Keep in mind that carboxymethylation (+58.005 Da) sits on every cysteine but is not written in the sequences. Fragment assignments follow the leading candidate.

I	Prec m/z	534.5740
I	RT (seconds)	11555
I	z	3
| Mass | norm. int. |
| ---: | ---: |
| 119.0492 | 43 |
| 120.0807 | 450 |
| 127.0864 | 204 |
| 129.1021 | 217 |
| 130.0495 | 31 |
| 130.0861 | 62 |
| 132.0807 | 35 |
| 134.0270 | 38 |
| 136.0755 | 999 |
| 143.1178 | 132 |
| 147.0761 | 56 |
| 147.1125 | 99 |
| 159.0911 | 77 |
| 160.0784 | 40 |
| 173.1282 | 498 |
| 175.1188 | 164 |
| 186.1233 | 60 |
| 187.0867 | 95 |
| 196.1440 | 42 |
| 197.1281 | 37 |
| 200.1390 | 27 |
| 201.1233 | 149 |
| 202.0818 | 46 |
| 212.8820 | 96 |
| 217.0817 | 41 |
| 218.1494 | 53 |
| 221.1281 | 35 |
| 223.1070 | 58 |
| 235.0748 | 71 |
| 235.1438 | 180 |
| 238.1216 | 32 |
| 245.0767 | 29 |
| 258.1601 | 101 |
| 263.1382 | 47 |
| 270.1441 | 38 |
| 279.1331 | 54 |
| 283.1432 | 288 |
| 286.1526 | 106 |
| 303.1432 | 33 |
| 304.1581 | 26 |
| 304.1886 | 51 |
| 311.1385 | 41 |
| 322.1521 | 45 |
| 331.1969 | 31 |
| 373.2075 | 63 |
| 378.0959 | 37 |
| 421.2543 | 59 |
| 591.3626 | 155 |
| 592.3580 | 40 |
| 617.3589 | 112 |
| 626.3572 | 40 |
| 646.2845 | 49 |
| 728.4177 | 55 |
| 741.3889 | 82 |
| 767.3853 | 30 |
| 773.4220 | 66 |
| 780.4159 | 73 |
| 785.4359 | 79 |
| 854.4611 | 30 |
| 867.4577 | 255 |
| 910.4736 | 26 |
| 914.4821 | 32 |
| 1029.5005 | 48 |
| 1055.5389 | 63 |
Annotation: y1+ (175.1188); y3+ (421.2543); y5+ (591.3626); y6+ (728.4177); y7+ (785.4359); y8+ (914.4821); y9+ (1029.5005); y11++ (646.2845); b2+ (311.1385); a2+ (283.1432); internal TCD (378.0959); immonium F (120.0807); immonium Y (136.0755)
Peptide candidates: {"YFTCDEGHGIFVR": "99%"}
Monoisotopic mass: 1600.6980 Da
Precursor error: +1.3 ppm
Bonds covered: 8 of 12
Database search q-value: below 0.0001
Measured neutral mass: 1600.700 Da

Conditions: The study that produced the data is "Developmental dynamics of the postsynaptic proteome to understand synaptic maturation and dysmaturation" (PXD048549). The study covers Callithrix jacchus and Mus musculus. The study tracks how the protein composition of the postsynaptic density changes during brain development in mice (2 to 12 weeks) and common marmosets (0 to 24 months) using label-free proteomics of purified postsynaptic density fractions. This dataset holds a single marmoset brain run, so it supports no within-dataset comparison. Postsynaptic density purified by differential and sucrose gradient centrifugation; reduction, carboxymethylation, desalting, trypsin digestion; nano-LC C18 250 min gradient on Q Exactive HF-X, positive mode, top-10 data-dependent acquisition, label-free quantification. Enzyme: trypsin. Instrument and fragmentation method: Q Exactive HF-X, HCD.